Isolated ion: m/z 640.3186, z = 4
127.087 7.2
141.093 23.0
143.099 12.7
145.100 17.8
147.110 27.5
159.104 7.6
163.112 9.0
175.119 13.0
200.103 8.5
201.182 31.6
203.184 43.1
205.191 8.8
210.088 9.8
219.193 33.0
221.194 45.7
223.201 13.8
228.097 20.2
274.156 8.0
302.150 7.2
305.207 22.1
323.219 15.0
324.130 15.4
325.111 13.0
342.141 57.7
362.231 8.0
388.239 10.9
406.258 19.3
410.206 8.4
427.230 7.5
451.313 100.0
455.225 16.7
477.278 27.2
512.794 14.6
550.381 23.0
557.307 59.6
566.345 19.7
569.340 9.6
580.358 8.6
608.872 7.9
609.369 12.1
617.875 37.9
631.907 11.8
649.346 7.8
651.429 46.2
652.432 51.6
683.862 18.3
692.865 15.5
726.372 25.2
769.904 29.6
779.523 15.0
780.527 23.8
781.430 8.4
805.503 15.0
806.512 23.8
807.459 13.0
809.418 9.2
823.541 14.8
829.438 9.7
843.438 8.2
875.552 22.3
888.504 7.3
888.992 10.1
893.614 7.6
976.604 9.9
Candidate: [iTRAQ8plex]-TC[Carbamidomethyl]K[iTRAQ8plex]DPSSPGFM[Oxidation]C[Carbamidomethyl]DK[iTRAQ8plex] (90%)
Modified residues: an iTRAQ 8-plex tag on the N-terminus, carbamidomethylation on C2, an iTRAQ 8-plex tag on K3, oxidation on M11, carbamidomethylation on C12 and an iTRAQ 8-plex tag on K14; Chemical formula: C87[13C]21H176N27[15N]3O34S3; Calculated mass: 2557.2743 Da; Precursor error: -11.3 ppm; Explained intensity: 25%; Backbone bonds with an ion: 9 of 13; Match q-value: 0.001; Source protein: Peritrophin-44-like protein (C7M84_000705, A0A3R7PRT5); Precursor neutral mass: 2557.245 Da; Order taken from the database: C2-D4, P5-S6, P8-G9
Peaks accounted for:
451.313 y1
566.345 y2
726.372 y3
406.258 b1
557.307 b4++
649.346 b6++
692.865 b7++
769.904 b9++
843.438 b10++
683.862 b7-H2O++
302.150 int(PGF)

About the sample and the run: Material from Penaeus vannamei was analysed. The sample: material: hepatopancreas; treatment: white spot syndrome virus infection; time: 12 h post infection. Proteins were proteolysed with trypsin. These spectra were measured on Q Exactive HF.